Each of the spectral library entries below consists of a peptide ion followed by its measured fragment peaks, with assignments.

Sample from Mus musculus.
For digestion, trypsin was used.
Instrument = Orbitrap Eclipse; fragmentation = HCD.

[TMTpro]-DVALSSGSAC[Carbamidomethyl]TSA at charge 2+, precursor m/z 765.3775
171.077 12 int. TS-H2O
177.087 7 y2
181.601 12
189.087 11 int. TS
214.083 12
234.091 6 int. C[Carbamidomethyl]T-CO
237.124 6
262.086 8 int. C[Carbamidomethyl]T
285.119 6
301.115 8
329.146 7
331.108 5
338.146 7
352.219 16
386.730 11
395.736 17
420.242 23 b1
430.247 10
449.752 5
451.320 12
458.757 12
493.267 7
502.272 5
519.310 24 b2
562.352 5 a3
590.347 100 b3
675.436 9 a4
703.431 87 b4
772.452 16 b5-H2O
790.463 38 b5
859.485 13 b6-H2O
877.495 12 b6
934.516 14 b7
993.554 8 a8
1003.537 18 b8-H2O
1021.547 20 b8
1064.591 6 a9
1074.573 11 b9-H2O
1092.585 16 b9
1161.605 5
Certainty: very high, 99%

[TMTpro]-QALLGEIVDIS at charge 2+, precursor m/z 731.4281
147.611 10
148.718 10
148.728 15
148.737 18
148.741 19
148.747 19
148.751 34
148.756 29
148.760 70
148.766 92
148.771 48
148.776 29
148.781 38
148.786 22
148.790 25
148.799 11
148.804 11
148.855 10
150.182 9
180.776 10
181.600 100
236.034 11
245.477 10
255.754 11
258.473 10
336.310 13
402.234 15
433.273 15 b1
487.227 14
504.310 49 b2
555.119 14
602.524 12
611.591 14
617.394 63 b3
774.002 11
787.499 31 b5
916.542 98 b6
959.245 13
1128.580 13
1243.716 13 b9
Certainty: very high, 99%